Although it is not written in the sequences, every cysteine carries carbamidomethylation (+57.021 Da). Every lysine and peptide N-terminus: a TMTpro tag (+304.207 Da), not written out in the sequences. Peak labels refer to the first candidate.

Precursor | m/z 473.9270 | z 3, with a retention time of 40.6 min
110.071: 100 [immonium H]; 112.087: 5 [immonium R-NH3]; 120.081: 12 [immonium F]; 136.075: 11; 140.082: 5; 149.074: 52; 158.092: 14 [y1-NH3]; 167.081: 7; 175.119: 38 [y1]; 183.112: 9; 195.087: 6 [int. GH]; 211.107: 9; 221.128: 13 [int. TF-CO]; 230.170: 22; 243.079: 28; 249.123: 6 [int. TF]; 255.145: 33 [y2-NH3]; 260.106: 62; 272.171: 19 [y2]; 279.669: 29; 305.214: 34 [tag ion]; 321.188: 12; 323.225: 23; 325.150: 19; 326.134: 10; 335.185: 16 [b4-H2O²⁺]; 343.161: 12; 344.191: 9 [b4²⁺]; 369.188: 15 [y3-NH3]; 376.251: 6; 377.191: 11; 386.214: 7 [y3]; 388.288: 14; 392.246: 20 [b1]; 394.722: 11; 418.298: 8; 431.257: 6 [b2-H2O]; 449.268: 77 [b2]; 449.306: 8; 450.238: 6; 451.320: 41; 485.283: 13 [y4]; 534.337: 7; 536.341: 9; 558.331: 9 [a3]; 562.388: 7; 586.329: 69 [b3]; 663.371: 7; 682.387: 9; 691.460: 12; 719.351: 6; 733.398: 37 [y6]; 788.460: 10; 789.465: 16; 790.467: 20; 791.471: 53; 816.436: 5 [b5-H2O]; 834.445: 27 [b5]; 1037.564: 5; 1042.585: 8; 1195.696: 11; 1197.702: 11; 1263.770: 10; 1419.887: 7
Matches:
1) SGHTFTVNPR (prob. 99%)
Modified residues: only the fixed ones
Molecular formula: C56[13C]7H99N17[15N]2O18
Mass error: +0.0 ppm
Bonds covered: 9 of 9
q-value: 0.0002
Protein: Phostensin (Ppp1r18, Q8BQ30)
Location: 448-457
Species: Mus musculus
Precursor neutral mass: 1418.759 Da
Residues the ladder does not order: none

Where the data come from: The sample derives from Mus musculus. Conditions of this sample: material: chondrocytes; extract: total protein (unenriched); fraction: 03. Digested with trypsin. Acquired on Orbitrap Fusion Lumos.